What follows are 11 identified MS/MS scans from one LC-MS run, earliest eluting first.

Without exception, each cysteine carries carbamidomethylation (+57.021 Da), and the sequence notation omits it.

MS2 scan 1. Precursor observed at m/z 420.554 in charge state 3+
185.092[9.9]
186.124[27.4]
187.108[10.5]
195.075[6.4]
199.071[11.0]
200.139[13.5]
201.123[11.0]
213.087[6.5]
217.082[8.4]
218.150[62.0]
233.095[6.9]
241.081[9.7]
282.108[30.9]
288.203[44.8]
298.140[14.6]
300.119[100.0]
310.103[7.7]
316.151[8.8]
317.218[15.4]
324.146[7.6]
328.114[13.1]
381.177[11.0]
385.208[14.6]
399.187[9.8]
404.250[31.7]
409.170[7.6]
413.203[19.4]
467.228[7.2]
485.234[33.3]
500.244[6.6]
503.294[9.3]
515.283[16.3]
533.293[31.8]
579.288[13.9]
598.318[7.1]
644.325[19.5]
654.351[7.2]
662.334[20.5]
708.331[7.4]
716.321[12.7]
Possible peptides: {"GKPSDLEESVAK": 0.99}
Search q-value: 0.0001; Residues whose order the peaks leave open: G1-K2, P3-D5, A11-K12
Assignments:
185.092[9.9] unknown
186.124[27.4] b2+
187.108[10.5] unknown
195.075[6.4] unknown
199.071[11.0] unknown
200.139[13.5] y2-H2O+
201.123[11.0] y2-NH3+
213.087[6.5] unknown
217.082[8.4] unknown
218.150[62.0] y2+
233.095[6.9] unknown
241.081[9.7] unknown
282.108[30.9] internal PSD-H2O
288.203[44.8] unknown
298.140[14.6] internal SDL-H2O
300.119[100.0] internal PSD
310.103[7.7] unknown
316.151[8.8] internal SDL
317.218[15.4] y3+
324.146[7.6] unknown
328.114[13.1] unknown
381.177[11.0] unknown
385.208[14.6] unknown
399.187[9.8] unknown
404.250[31.7] y4+
409.170[7.6] unknown
413.203[19.4] internal PSDL
467.228[7.2] b5-H2O+
485.234[33.3] b5+
500.244[6.6] unknown
503.294[9.3] unknown
515.283[16.3] y5-H2O+
533.293[31.8] y5+
579.288[13.9] unknown
598.318[7.1] b6+
644.325[19.5] y6-H2O+
654.351[7.2] unknown
662.334[20.5] y6+
708.331[7.4] unknown
716.321[12.7] unknown

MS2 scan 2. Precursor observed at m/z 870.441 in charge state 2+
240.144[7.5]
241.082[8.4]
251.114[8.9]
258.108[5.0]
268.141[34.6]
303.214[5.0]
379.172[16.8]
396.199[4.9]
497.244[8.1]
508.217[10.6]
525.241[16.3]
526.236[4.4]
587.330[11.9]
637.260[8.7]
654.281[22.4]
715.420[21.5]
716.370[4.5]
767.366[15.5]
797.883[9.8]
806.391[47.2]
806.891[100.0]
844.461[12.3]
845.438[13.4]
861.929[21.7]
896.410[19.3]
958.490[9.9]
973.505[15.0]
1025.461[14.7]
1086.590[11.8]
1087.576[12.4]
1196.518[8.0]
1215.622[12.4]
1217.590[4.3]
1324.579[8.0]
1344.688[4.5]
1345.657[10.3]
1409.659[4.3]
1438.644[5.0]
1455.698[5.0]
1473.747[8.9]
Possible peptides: {"(pyro)-QRQEEIEEGNQLRK": 0.99}
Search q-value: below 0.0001; Residues whose order the peaks leave open: Q1-R2, G9-N10, R13-K14
Assignments:
240.144[7.5] a2+
241.082[8.4] unknown
251.114[8.9] b2-NH3+
258.108[5.0] internal QE
268.141[34.6] b2+
303.214[5.0] y2+
379.172[16.8] b3-NH3+
396.199[4.9] b3+
497.244[8.1] a4+
508.217[10.6] b4-NH3+
525.241[16.3] b4+
526.236[4.4] unknown
587.330[11.9] unknown
637.260[8.7] b5-NH3+
654.281[22.4] b5+
715.420[21.5] y6+
716.370[4.5] unknown
767.366[15.5] b6+
797.883[9.8] unknown
806.391[47.2] unknown
806.891[100.0] unknown
844.461[12.3] y7+
845.438[13.4] unknown
861.929[21.7] precursor-NH3++
896.410[19.3] b7+
958.490[9.9] unknown
973.505[15.0] y8+
1025.461[14.7] b8+
1086.590[11.8] y9+
1087.576[12.4] unknown
1196.518[8.0] b10+
1215.622[12.4] y10+
1217.590[4.3] unknown
1324.579[8.0] b11+
1344.688[4.5] y11+
1345.657[10.3] unknown
1409.659[4.3] unknown
1438.644[5.0] unknown
1455.698[5.0] y12-NH3+
1473.747[8.9] unknown

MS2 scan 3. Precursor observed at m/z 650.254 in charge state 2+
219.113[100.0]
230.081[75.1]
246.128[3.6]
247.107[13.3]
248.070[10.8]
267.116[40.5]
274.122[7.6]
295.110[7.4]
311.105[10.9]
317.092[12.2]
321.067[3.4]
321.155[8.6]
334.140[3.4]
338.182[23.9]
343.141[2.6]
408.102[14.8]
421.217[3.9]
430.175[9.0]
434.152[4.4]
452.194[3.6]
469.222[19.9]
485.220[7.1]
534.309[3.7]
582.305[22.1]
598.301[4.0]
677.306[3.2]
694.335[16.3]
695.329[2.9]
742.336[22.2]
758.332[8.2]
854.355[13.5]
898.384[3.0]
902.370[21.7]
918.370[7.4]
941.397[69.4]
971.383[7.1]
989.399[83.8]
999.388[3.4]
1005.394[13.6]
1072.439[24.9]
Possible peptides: {"YM(ox)SCCLMYR": 0.99}
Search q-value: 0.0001; Residues whose order the peaks leave open: Y1-M2, Y8-R9
Assignments:
219.113[100.0] unknown
230.081[75.1] unknown
246.128[3.6] unknown
247.107[13.3] b2-CH4SO+
248.070[10.8] unknown
267.116[40.5] unknown
274.122[7.6] unknown
295.110[7.4] unknown
311.105[10.9] b2+
317.092[12.2] unknown
321.067[3.4] unknown
321.155[8.6] y2-NH3+
334.140[3.4] b3-CH4SO+
338.182[23.9] y2+
343.141[2.6] unknown
408.102[14.8] internal SCC
421.217[3.9] unknown
430.175[9.0] unknown
434.152[4.4] internal CCL
452.194[3.6] y3-NH3+
469.222[19.9] y3+
485.220[7.1] unknown
534.309[3.7] unknown
582.305[22.1] y4+
598.301[4.0] unknown
677.306[3.2] unknown
694.335[16.3] unknown
695.329[2.9] unknown
742.336[22.2] y5+
758.332[8.2] unknown
854.355[13.5] unknown
898.384[3.0] unknown
902.370[21.7] y6+
918.370[7.4] unknown
941.397[69.4] unknown
971.383[7.1] y7-H2O+
989.399[83.8] y7+
999.388[3.4] unknown
1005.394[13.6] unknown
1072.439[24.9] y8-CH4SO+

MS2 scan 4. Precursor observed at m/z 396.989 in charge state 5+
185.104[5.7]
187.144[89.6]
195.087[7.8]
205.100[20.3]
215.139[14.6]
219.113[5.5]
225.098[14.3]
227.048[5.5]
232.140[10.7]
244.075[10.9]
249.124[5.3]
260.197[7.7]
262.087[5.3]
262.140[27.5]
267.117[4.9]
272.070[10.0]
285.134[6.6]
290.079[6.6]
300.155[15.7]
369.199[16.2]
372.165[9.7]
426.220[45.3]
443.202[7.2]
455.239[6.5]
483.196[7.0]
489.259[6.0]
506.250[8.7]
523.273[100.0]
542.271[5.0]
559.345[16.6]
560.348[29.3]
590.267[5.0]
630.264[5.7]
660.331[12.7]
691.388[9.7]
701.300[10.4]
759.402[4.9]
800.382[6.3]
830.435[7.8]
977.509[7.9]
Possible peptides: {"TIECEFSHFAVHPGHGR": 0.99}
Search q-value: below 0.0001; Residues whose order the peaks leave open: T1-I2, E3-H8, G16-R17
Assignments:
185.104[5.7] y3++
187.144[89.6] a2+
195.087[7.8] internal GH
205.100[20.3] y4-NH3++
215.139[14.6] b2+
219.113[5.5] internal FA
225.098[14.3] internal SH
227.048[5.5] unknown
232.140[10.7] y2+
244.075[10.9] unknown
249.124[5.3] unknown
260.197[7.7] unknown
262.087[5.3] internal EC-CO
262.140[27.5] y5++
267.117[4.9] unknown
272.070[10.0] internal EC-H2O
285.134[6.6] internal HF
290.079[6.6] internal EC
300.155[15.7] unknown
369.199[16.2] y3+
372.165[9.7] internal FSH
426.220[45.3] y4+
443.202[7.2] internal SHFA
455.239[6.5] internal HFAV
483.196[7.0] unknown
489.259[6.0] y9++
506.250[8.7] y5-NH3+
523.273[100.0] y5+
542.271[5.0] unknown
559.345[16.6] unknown
560.348[29.3] unknown
590.267[5.0] unknown
630.264[5.7] unknown
660.331[12.7] y6+
691.388[9.7] unknown
701.300[10.4] unknown
759.402[4.9] y7+
800.382[6.3] unknown
830.435[7.8] y8+
977.509[7.9] y9+

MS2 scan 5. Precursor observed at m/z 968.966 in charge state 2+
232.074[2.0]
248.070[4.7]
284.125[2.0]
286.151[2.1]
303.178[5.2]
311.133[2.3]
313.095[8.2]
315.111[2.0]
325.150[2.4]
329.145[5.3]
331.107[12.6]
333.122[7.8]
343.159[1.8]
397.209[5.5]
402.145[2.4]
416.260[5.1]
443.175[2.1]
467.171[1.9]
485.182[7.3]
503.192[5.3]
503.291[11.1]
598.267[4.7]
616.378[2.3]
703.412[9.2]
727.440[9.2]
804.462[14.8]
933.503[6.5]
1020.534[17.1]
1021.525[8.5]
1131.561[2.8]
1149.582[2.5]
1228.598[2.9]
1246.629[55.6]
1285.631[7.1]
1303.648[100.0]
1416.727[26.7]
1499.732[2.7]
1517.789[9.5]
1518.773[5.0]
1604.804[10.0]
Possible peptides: {"TACSTLGPESETSLSIQR": 0.99}
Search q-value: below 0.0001; Residues whose order the peaks leave open: T1-C3, Q17-R18
Assignments:
232.074[2.0] internal AC
248.070[4.7] internal CS
284.125[2.0] internal GPE
286.151[2.1] y2-NH3+
303.178[5.2] y2+
311.133[2.3] unknown
313.095[8.2] unknown
315.111[2.0] b3-H2O+
325.150[2.4] unknown
329.145[5.3] unknown
331.107[12.6] unknown
333.122[7.8] b3+
343.159[1.8] unknown
397.209[5.5] internal LGPE
402.145[2.4] b4-H2O+
416.260[5.1] y3+
443.175[2.1] internal PESE
467.171[1.9] unknown
485.182[7.3] unknown
503.192[5.3] b5-H2O+
503.291[11.1] y4+
598.267[4.7] unknown
616.378[2.3] y5+
703.412[9.2] y6+
727.440[9.2] unknown
804.462[14.8] y7+
933.503[6.5] y8+
1020.534[17.1] y9+
1021.525[8.5] unknown
1131.561[2.8] y10-H2O+
1149.582[2.5] y10+
1228.598[2.9] y11-H2O+
1246.629[55.6] y11+
1285.631[7.1] y12-H2O+
1303.648[100.0] y12+
1416.727[26.7] y13+
1499.732[2.7] unknown
1517.789[9.5] y14+
1518.773[5.0] unknown
1604.804[10.0] y15+

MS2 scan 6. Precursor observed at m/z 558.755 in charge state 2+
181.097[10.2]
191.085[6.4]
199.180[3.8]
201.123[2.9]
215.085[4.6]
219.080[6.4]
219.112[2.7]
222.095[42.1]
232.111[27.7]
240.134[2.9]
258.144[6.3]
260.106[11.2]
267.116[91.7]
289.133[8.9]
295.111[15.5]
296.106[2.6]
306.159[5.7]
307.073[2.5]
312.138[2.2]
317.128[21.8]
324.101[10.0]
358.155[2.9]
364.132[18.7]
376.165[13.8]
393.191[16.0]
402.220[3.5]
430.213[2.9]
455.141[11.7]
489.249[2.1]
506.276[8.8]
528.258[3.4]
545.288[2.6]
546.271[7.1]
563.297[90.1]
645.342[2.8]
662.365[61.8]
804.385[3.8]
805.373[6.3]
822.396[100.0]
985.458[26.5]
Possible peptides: {"MYCVGISMR": 0.99}
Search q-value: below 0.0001; Residues whose order the peaks leave open: M8-R9
Assignments:
181.097[10.2] unknown
191.085[6.4] internal SM-CO
199.180[3.8] unknown
201.123[2.9] internal IS
215.085[4.6] unknown
219.080[6.4] internal SM
219.112[2.7] unknown
222.095[42.1] unknown
232.111[27.7] internal CV-CO
240.134[2.9] internal GIS-H2O
258.144[6.3] internal GIS
260.106[11.2] internal CV
267.116[91.7] a2+
289.133[8.9] y2-NH3+
295.111[15.5] b2+
296.106[2.6] internal YC-CO
306.159[5.7] y2+
307.073[2.5] unknown
312.138[2.2] unknown
317.128[21.8] internal CVG
324.101[10.0] internal YC
358.155[2.9] unknown
364.132[18.7] unknown
376.165[13.8] y3-NH3+
393.191[16.0] y3+
402.220[3.5] unknown
430.213[2.9] internal CVGI
455.141[11.7] b3+
489.249[2.1] y4-NH3+
506.276[8.8] y4+
528.258[3.4] unknown
545.288[2.6] y5-H2O+
546.271[7.1] y5-NH3+
563.297[90.1] y5+
645.342[2.8] y6-NH3+
662.365[61.8] y6+
804.385[3.8] y7-H2O+
805.373[6.3] y7-NH3+
822.396[100.0] y7+
985.458[26.5] y8+

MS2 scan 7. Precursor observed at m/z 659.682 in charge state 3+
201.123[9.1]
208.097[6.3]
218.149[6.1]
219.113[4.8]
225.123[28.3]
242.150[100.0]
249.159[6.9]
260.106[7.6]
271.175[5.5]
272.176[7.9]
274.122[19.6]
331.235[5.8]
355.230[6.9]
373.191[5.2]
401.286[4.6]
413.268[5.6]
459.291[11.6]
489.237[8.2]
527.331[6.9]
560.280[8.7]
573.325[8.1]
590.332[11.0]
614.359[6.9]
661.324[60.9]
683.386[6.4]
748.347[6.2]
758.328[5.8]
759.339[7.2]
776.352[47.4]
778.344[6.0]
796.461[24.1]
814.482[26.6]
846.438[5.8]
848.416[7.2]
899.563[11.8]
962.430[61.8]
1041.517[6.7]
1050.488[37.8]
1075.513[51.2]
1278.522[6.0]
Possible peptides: {"RKLELSSISDEEMGALAK": 0.90}
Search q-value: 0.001; Residues whose order the peaks leave open: R1-E4, L5-S7, S9-D10, G14-A15, A17-K18
Assignments:
201.123[9.1] y2-NH3+
208.097[6.3] unknown
218.149[6.1] y2+
219.113[4.8] unknown
225.123[28.3] unknown
242.150[100.0] unknown
249.159[6.9] unknown
260.106[7.6] internal MGA
271.175[5.5] unknown
272.176[7.9] unknown
274.122[19.6] unknown
331.235[5.8] y3+
355.230[6.9] unknown
373.191[5.2] internal MGAL
401.286[4.6] unknown
413.268[5.6] unknown
459.291[11.6] y5+
489.237[8.2] unknown
527.331[6.9] b4+
560.280[8.7] unknown
573.325[8.1] unknown
590.332[11.0] y6+
614.359[6.9] unknown
661.324[60.9] unknown
683.386[6.4] unknown
748.347[6.2] unknown
758.328[5.8] unknown
759.339[7.2] unknown
776.352[47.4] unknown
778.344[6.0] unknown
796.461[24.1] b7-H2O+
814.482[26.6] b7+
846.438[5.8] unknown
848.416[7.2] y8+
899.563[11.8] unknown
962.430[61.8] unknown
1041.517[6.7] unknown
1050.488[37.8] y10+
1075.513[51.2] unknown
1278.522[6.0] unknown
Another precursor seems to contribute: LQIWDTAGQER (2+), giving b2+ 242.150, y5+ 560.280, y6+ 661.324, y7+ 776.352, y8+ 962.430, y9+ 1075.513

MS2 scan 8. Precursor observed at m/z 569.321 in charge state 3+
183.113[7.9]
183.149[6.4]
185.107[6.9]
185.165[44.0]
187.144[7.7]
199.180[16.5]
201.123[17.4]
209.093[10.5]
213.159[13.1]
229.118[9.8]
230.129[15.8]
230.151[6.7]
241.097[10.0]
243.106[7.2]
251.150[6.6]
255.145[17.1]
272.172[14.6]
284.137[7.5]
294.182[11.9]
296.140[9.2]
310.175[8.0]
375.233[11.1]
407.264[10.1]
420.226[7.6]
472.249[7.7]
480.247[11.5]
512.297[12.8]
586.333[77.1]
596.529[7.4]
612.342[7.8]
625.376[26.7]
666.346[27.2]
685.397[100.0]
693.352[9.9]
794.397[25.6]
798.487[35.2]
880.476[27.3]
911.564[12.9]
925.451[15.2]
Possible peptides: {"NQIRDINQVLHLSR": 0.90}
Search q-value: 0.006; Residues whose order the peaks leave open: N1-Q2, I3-R4, D5-V9, L10-H11, L12-R14
Assignments:
183.113[7.9] unknown
183.149[6.4] unknown
185.107[6.9] unknown
185.165[44.0] unknown
187.144[7.7] unknown
199.180[16.5] unknown
201.123[17.4] unknown
209.093[10.5] unknown
213.159[13.1] unknown
229.118[9.8] unknown
230.129[15.8] unknown
230.151[6.7] unknown
241.097[10.0] unknown
243.106[7.2] b2+
251.150[6.6] unknown
255.145[17.1] unknown
272.172[14.6] unknown
284.137[7.5] unknown
294.182[11.9] unknown
296.140[9.2] unknown
310.175[8.0] unknown
375.233[11.1] y3+
407.264[10.1] unknown
420.226[7.6] unknown
472.249[7.7] unknown
480.247[11.5] unknown
512.297[12.8] b4+
586.333[77.1] unknown
596.529[7.4] unknown
612.342[7.8] unknown
625.376[26.7] y5+
666.346[27.2] unknown
685.397[100.0] unknown
693.352[9.9] unknown
794.397[25.6] unknown
798.487[35.2] unknown
880.476[27.3] unknown
911.564[12.9] unknown
925.451[15.2] unknown

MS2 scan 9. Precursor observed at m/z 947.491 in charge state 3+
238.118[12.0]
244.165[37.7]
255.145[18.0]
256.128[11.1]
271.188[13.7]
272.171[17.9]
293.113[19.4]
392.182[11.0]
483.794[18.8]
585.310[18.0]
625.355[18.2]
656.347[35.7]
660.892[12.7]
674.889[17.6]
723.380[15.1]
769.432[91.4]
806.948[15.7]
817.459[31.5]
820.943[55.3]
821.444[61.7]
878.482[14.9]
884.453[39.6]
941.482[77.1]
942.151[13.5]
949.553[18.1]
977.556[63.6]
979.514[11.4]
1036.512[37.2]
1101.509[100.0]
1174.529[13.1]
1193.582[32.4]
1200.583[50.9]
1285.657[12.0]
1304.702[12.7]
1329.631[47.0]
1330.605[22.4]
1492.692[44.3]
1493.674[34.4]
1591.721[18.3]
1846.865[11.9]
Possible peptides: {"RREPLVSGVPASVYEVCGDIAANQPR": 0.90}
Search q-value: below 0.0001; Residues whose order the peaks leave open: R1-V9, P10-S12, A22-Q24, P25-R26
Assignments:
238.118[12.0] internal PAS-H2O
244.165[37.7] unknown
255.145[18.0] y2-NH3+
256.128[11.1] internal PAS
271.188[13.7] unknown
272.171[17.9] y2+
293.113[19.4] internal YE
392.182[11.0] internal VYE
483.794[18.8] unknown
585.310[18.0] y5+
625.355[18.2] b12++
656.347[35.7] y6+
660.892[12.7] unknown
674.889[17.6] b13++
723.380[15.1] unknown
769.432[91.4] y7+
806.948[15.7] unknown
817.459[31.5] unknown
820.943[55.3] b15++
821.444[61.7] b15++ iso1
878.482[14.9] b8-NH3+
884.453[39.6] y8+
941.482[77.1] y9+
942.151[13.5] unknown
949.553[18.1] unknown
977.556[63.6] b9-NH3+
979.514[11.4] unknown
1036.512[37.2] b19++
1101.509[100.0] y10+
1174.529[13.1] unknown
1193.582[32.4] unknown
1200.583[50.9] y11+
1285.657[12.0] unknown
1304.702[12.7] unknown
1329.631[47.0] y12+
1330.605[22.4] unknown
1492.692[44.3] y13+
1493.674[34.4] unknown
1591.721[18.3] unknown
1846.865[11.9] y17+

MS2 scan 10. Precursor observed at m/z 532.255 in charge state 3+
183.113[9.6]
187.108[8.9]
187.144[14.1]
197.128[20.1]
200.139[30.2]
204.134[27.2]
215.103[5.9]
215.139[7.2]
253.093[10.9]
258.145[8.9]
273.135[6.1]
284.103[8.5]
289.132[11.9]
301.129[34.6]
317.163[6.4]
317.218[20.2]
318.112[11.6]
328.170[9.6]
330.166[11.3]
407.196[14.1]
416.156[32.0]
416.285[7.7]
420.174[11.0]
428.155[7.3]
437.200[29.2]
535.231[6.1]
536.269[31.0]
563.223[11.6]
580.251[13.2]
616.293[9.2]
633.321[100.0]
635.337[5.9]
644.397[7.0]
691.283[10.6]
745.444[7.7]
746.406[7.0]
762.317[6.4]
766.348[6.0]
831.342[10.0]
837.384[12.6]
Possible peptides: {"YHDFQASLPVMMR": 0.99}
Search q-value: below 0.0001; Residues whose order the peaks leave open: Y1-H2, M11-R13
Assignments:
183.113[9.6] unknown
187.108[8.9] unknown
187.144[14.1] unknown
197.128[20.1] internal PV
200.139[30.2] unknown
204.134[27.2] unknown
215.103[5.9] unknown
215.139[7.2] unknown
253.093[10.9] internal HD
258.145[8.9] unknown
273.135[6.1] a2+
284.103[8.5] unknown
289.132[11.9] y2-NH3+
301.129[34.6] b2+
317.163[6.4] y5++
317.218[20.2] unknown
318.112[11.6] unknown
328.170[9.6] internal PVM
330.166[11.3] unknown
407.196[14.1] unknown
416.156[32.0] b3+
416.285[7.7] unknown
420.174[11.0] y3-NH3+
428.155[7.3] unknown
437.200[29.2] y3+
535.231[6.1] a4+
536.269[31.0] y4+
563.223[11.6] b4+
580.251[13.2] unknown
616.293[9.2] y5-NH3+
633.321[100.0] y5+
635.337[5.9] unknown
644.397[7.0] unknown
691.283[10.6] b5+
745.444[7.7] unknown
746.406[7.0] y6+
762.317[6.4] b6+
766.348[6.0] unknown
831.342[10.0] b7-H2O+
837.384[12.6] unknown

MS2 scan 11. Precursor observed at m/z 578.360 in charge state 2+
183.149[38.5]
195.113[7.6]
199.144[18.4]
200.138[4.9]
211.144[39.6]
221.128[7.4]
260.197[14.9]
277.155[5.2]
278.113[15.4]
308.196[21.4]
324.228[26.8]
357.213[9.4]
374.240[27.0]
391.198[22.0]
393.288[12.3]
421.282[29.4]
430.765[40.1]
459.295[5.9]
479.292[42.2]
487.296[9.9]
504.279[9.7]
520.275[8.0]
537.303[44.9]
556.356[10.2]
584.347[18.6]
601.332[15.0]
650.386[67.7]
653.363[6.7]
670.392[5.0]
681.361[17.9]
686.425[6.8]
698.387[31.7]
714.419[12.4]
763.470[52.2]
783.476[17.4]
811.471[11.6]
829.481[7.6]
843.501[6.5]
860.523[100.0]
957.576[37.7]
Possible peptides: {"VVPPLLYNLK": 0.99}
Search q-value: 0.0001; Residues whose order the peaks leave open: L9-K10
Assignments:
183.149[38.5] internal PL-CO
195.113[7.6] internal PP
199.144[18.4] b2+
200.138[4.9] unknown
211.144[39.6] internal PL
221.128[7.4] unknown
260.197[14.9] y2+
277.155[5.2] internal LY
278.113[15.4] internal YN
308.196[21.4] internal PPL
324.228[26.8] internal PLL
357.213[9.4] y3-NH3+
374.240[27.0] y3+
391.198[22.0] internal LYN
393.288[12.3] unknown
421.282[29.4] internal PPLL
430.765[40.1] y7++
459.295[5.9] unknown
479.292[42.2] y8++
487.296[9.9] unknown
504.279[9.7] internal LLYN
520.275[8.0] y4-NH3+
537.303[44.9] y4+
556.356[10.2] unknown
584.347[18.6] internal PPLLY
601.332[15.0] internal PLLYN
650.386[67.7] y5+
653.363[6.7] unknown
670.392[5.0] unknown
681.361[17.9] unknown
686.425[6.8] unknown
698.387[31.7] internal PPLLYN
714.419[12.4] internal PLLYNL
763.470[52.2] y6+
783.476[17.4] unknown
811.471[11.6] unknown
829.481[7.6] unknown
843.501[6.5] y7-NH3+
860.523[100.0] y7+
957.576[37.7] y8+

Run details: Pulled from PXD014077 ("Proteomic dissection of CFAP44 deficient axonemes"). Species sampled: Leishmania mexicana MHOM/GT/2001/U1103. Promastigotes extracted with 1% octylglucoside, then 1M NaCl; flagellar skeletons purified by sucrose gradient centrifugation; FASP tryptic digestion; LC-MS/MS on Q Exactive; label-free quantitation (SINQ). Proteolysis was carried out with trypsin. Measured on Q Exactive (HCD).